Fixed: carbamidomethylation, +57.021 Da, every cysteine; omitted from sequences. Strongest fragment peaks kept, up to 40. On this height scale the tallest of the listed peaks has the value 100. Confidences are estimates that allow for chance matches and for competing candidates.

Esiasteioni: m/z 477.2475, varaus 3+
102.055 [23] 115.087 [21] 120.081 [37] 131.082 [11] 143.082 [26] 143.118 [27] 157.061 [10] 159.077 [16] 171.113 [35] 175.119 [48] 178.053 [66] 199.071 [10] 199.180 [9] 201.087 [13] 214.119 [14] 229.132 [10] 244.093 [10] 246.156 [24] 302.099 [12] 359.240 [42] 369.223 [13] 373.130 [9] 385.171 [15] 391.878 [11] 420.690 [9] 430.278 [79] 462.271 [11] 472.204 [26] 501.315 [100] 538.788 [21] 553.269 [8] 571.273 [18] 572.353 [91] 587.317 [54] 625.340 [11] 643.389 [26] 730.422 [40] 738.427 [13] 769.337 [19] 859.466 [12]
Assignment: VAEGDVESAAAALAR, very high, 99%
Modifications: none
Formula: C59H100N18O23
Mass error: -0.1 ppm
Share of listed intensity explained: 70%
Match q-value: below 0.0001
Neutral mass: 1428.721 Da
Marked peaks: 102.055 (Imm-E), 115.087 (internal AA-CO), 131.082 (internal SA-CO), 143.082 (internal AA), 143.118 (a2), 159.077 (internal SA), 171.113 (b2), 175.119 (y1), 201.087 (internal AE), 214.119 (internal AAA), 229.132 (y2-NH3), 246.156 (y2), 302.099 (internal EGD), 359.240 (y3), 430.278 (y4), 472.204 (b5), 501.315 (y5), 571.273 (b6), 572.353 (y6), 643.389 (y7), 730.422 (y8), 769.337 (b8-H2O), 859.466 (y9)

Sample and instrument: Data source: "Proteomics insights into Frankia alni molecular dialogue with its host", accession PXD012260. The origin of the sample is Frankia alni ACN14a. Conditions of this sample: strain: ACN14a. Digestion: trypsin. Measurements were performed with Q Exactive as the instrument.